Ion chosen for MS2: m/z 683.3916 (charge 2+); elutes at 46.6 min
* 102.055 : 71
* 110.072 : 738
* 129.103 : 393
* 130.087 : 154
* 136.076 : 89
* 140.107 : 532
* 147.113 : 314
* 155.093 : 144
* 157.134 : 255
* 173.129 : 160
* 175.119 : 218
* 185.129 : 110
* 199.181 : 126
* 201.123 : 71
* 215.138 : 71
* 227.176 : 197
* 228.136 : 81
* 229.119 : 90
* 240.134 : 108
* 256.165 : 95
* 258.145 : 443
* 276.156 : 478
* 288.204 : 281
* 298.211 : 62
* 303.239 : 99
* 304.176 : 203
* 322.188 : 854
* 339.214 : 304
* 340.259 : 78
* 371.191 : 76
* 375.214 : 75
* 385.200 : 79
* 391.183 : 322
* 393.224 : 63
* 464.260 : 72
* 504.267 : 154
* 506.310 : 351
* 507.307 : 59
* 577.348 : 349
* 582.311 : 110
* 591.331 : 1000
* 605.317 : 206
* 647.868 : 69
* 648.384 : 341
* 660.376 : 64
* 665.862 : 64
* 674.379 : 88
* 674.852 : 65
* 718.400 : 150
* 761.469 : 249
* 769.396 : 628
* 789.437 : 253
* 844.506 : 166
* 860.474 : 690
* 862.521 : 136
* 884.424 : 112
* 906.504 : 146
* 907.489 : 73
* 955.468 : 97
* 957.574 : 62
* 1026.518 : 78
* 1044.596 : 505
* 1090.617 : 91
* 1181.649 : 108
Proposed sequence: ALHK(+56.03)AALTIDEK (90%)
PTMs: propionylation on K4
Bond coverage: 11 of 11
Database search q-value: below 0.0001
Neutral mass: 1364.769 Da
Peak identities: 102.055: immonium E, 110.072: immonium H, 129.103: y1-H2O, 130.087: y1-NH3, 147.113: y1, 157.134: a2, 185.129: b2, 201.123: internal-ID-CO, 215.138: internal-LT, 229.119: internal-ID, 256.165: internal-K(+56.03)A, 258.145: y2-H2O, 276.156: y2, 304.176: b3-H2O, 322.188: b3, 391.183: y3, 393.224: internal-HK(+56.03)A, 464.260: internal-HK(+56.03)AA, 504.267: y4, 506.310: b4, 577.348: b5, 591.331: y10(2+), 605.317: y5, 647.868: y11(2+), 648.384: b6, 718.400: y6, 761.469: b7, 789.437: y7, 844.506: b8-H2O, 860.474: y8, 862.521: b8, 1044.596: y9, 1181.649: y10

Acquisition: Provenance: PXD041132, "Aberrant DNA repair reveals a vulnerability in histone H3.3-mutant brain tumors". Species sampled: Homo sapiens. The digest was prepared with trypsin. Note that the data were acquired on Q Exactive HF with HCD fragmentation.